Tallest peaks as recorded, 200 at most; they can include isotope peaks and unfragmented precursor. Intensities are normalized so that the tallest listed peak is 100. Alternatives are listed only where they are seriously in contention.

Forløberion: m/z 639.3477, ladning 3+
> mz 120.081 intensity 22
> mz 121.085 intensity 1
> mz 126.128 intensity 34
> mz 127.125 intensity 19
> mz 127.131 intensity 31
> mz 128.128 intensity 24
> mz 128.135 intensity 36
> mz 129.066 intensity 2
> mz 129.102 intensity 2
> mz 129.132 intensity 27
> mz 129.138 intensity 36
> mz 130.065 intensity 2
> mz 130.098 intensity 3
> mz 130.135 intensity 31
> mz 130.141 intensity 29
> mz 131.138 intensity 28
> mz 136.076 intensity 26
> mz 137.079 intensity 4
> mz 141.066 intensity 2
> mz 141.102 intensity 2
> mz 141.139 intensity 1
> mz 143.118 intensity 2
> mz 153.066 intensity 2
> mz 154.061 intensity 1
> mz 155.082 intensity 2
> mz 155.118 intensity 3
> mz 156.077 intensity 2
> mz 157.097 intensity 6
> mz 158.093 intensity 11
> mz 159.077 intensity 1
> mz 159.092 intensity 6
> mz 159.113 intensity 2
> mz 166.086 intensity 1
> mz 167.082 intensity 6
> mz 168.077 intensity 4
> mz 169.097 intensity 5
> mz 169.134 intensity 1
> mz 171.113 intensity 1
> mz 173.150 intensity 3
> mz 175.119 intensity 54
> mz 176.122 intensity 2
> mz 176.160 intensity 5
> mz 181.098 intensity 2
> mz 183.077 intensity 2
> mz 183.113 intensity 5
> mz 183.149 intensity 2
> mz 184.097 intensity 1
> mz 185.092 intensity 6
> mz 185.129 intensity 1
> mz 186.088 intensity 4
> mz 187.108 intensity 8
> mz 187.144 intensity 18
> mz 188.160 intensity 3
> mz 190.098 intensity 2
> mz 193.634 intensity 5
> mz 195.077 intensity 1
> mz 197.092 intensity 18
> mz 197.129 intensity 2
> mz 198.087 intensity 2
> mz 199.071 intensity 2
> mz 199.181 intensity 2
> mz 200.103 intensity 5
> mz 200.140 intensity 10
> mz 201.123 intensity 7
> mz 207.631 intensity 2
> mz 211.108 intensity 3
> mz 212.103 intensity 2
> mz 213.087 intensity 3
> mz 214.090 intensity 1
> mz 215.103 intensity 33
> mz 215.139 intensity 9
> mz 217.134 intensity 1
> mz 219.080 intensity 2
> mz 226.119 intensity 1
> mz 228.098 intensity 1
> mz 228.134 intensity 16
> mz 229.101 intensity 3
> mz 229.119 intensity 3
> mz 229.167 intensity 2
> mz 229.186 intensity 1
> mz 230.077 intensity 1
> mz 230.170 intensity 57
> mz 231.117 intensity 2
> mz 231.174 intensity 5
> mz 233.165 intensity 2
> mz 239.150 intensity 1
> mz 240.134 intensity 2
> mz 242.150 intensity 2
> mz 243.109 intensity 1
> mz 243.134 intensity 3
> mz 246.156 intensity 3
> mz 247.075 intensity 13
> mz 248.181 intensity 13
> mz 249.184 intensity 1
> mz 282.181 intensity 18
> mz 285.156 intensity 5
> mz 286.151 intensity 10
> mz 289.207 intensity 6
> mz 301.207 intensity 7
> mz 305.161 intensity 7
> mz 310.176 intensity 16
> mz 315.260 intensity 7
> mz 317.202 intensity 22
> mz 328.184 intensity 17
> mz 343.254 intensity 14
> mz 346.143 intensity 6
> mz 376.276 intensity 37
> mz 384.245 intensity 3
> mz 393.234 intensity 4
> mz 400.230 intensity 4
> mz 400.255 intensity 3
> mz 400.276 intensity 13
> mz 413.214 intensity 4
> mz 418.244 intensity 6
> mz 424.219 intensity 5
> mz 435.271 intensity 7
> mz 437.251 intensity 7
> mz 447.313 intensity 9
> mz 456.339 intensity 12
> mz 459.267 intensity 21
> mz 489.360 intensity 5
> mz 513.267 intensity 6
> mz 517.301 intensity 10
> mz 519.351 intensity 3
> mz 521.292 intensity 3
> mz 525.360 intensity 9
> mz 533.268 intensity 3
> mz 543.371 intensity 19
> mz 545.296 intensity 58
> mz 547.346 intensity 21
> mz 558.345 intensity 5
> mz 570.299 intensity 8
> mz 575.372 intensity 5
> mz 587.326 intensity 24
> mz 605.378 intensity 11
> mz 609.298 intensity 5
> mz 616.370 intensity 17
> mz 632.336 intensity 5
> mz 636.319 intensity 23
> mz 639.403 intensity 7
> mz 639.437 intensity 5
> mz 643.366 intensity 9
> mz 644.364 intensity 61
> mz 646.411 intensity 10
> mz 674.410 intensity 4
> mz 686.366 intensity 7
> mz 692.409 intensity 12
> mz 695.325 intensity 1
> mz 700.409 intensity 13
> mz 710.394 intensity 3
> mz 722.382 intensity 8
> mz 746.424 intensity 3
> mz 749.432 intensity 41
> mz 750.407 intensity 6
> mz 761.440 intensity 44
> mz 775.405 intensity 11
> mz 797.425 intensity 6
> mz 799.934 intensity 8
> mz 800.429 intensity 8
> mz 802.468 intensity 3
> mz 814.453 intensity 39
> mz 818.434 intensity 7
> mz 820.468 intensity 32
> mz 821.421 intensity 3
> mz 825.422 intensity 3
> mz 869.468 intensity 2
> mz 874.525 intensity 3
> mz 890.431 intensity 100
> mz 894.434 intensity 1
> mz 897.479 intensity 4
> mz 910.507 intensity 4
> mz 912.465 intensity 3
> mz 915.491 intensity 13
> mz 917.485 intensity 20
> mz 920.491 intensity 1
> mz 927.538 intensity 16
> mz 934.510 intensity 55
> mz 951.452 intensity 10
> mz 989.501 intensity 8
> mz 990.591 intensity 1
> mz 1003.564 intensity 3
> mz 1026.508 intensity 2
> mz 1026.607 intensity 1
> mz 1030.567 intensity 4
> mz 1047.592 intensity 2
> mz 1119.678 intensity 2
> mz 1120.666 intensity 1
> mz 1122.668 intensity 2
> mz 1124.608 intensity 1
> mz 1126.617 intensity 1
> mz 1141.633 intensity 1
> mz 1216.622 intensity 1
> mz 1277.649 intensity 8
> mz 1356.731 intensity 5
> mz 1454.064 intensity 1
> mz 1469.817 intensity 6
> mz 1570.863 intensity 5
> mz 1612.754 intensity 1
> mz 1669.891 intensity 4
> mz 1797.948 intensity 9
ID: [+229.1629]-SPMVMDVLNIQGVQR (firm)
Mods: a TMT 6/10/11-plex tag on the N-terminus
Elemental formula: C79[13C]4H143N22[15N]O24S2
Explained intensity: 46%
Precursor neutral mass: 1915.021 Da
What each peak is:
reporter ion: 126.128
reporter ion: 127.125
reporter ion: 127.131
reporter ion: 128.128
reporter ion: 128.135
reporter ion: 129.132
reporter ion: 129.138
reporter ion: 130.135
reporter ion: 130.141
reporter ion: 131.138
y(1)-NH3: 158.093
y(1): 175.119
y(1) M+1: 176.122
whole tag: 230.170
whole tag M+1: 231.174
int. QGV: 285.156
y(2)-NH3: 286.151
a(1): 289.207
b(1): 317.202
int. DVL: 328.184
int. VMD: 346.143
int. NIQG: 413.214
y(4): 459.267
a(3): 517.301
b(3): 545.296
y(5)-NH3: 570.299
y(5): 587.326
a(4): 616.370
b(4): 644.364
y(6): 700.409
b(5): 775.405
y(7)-NH3: 797.425
y(7): 814.453
b(6): 890.431
y(8)-NH3: 910.507
y(8): 927.538
b(7): 989.501
y(9): 1026.607
y(10)-NH3: 1124.608
y(10): 1141.633
b(9): 1216.622

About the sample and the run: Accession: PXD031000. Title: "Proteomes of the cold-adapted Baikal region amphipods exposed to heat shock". Sample details: organism: Eulimnogammarus cyaneus; material: whole body; mixed conditions: heat shock (24.6 °C, 24 h), control 6 °C before and after exposition, pooled reference. Cleaved with trypsin. Mass spectrometer used: Q Exactive. Multiply charged fragments may be listed at their singly charged m/z, since the data were charge-deconvoluted.